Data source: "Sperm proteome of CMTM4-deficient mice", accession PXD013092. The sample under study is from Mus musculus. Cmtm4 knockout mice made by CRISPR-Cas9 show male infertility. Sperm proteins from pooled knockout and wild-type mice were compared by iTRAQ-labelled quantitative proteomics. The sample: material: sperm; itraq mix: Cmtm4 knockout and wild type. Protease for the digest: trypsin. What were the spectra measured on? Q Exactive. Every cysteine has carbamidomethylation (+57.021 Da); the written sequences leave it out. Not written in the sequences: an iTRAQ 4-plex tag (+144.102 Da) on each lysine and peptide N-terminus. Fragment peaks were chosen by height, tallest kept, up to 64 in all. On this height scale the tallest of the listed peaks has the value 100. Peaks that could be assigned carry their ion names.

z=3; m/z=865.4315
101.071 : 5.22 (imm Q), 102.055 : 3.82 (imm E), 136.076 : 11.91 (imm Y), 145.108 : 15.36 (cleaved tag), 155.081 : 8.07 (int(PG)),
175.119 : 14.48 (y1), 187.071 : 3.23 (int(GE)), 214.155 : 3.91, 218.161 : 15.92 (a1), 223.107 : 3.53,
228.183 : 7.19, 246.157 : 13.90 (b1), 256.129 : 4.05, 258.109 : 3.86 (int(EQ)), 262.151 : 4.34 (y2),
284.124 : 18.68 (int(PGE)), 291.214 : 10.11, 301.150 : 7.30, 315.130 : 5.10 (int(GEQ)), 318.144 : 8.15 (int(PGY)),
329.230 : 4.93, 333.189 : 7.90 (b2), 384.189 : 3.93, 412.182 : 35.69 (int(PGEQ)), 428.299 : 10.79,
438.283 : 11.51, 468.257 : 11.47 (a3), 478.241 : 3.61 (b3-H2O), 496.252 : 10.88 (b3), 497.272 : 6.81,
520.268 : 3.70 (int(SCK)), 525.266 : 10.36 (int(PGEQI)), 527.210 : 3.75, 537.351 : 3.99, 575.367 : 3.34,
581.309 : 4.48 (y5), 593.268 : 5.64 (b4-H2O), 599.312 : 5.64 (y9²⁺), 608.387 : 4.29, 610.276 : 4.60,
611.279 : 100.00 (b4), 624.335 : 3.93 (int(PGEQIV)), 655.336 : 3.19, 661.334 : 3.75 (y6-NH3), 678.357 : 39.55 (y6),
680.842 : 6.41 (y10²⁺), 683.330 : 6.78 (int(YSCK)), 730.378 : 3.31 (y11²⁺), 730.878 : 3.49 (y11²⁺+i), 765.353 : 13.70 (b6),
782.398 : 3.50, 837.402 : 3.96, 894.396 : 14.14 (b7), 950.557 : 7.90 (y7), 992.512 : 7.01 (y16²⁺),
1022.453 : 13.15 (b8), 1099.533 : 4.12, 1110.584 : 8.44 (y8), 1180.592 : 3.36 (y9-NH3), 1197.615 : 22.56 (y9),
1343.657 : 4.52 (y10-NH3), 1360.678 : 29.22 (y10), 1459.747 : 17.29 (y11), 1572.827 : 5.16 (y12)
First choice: TSYDPGEQIVYSCKPGYVSR
Estimated probability: 0.99
Mods: only the fixed ones; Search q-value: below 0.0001